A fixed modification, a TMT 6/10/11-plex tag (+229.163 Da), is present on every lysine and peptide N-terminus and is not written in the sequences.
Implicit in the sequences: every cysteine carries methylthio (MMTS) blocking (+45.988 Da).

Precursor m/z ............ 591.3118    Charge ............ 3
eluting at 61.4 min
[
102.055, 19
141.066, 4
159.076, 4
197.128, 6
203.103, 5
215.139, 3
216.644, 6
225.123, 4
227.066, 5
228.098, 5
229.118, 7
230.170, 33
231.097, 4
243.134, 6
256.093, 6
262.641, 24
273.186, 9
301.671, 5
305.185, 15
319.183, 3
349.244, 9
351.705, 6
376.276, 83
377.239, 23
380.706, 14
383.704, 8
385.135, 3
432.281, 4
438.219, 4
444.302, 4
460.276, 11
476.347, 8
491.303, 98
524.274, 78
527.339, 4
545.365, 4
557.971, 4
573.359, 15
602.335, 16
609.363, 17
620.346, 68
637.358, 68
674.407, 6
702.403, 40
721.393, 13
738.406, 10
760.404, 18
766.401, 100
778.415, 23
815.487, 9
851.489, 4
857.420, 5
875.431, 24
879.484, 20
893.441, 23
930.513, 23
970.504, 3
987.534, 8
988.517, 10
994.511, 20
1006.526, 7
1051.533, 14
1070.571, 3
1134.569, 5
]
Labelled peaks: 376.276 is y(1) | 491.303 is y(2) | 620.346 is y(3) | 721.393 is y(4) | 778.415 is y(5) | 893.441 is y(6) | 1006.526 is y(7) | 377.239 is b(1) | 524.274 is b(2) | 637.358 is b(3) | 766.401 is b(4) | 879.484 is b(5) | 994.511 is b(6) | 1051.533 is b(7) | 602.335 is y(3)-H2O | 301.671 is y(3)-H2O 2+ | 760.404 is y(5)-H2O | 380.706 is y(5)-H2O 2+ | 875.431 is y(6)-H2O | 438.219 is y(6)-H2O 2+ | 988.517 is y(7)-H2O | 460.276 is b(2)-CH4SO | 573.359 is b(3)-CH4SO | 702.403 is b(4)-CH4SO | 815.487 is b(5)-CH4SO | 930.513 is b(6)-CH4SO | 987.534 is b(7)-CH4SO | 1134.569 is b(8)-H2O | 349.244 is a(1) | 609.363 is a(3) | 738.406 is a(4) | 851.489 is a(5) | 141.066 is int GT-H2O | 159.076 is int GT | 203.103 is int TE-CO | 215.139 is int IE-CO | 225.123 is int IE-H2O | 229.118 is int LD | 231.097 is int TE | 243.134 is int IE | 102.055 is Imm-E | 230.170 is tag ion
Sequence: FM[Oxidation]IELDGTEN[Deamidated]K
Estimated confidence: 0.99
Close rivals: none
Matched intensity: 87%; Cleavages seen: 10 of 10; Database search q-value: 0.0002; Protein's organism: Mus musculus; Residues whose order the peaks leave open: none

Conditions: The material is from Mus musculus. Sample details: strain: C57BL/6J; material: quadriceps muscle; extract: TiO2 phosphopeptide enrichment (acetyl-lysine flow-through); sex: female; mixed groups: young, aged, aged + Corylin, pooled reference. Proteins were digested with trypsin. Instrument: Orbitrap Fusion Lumos.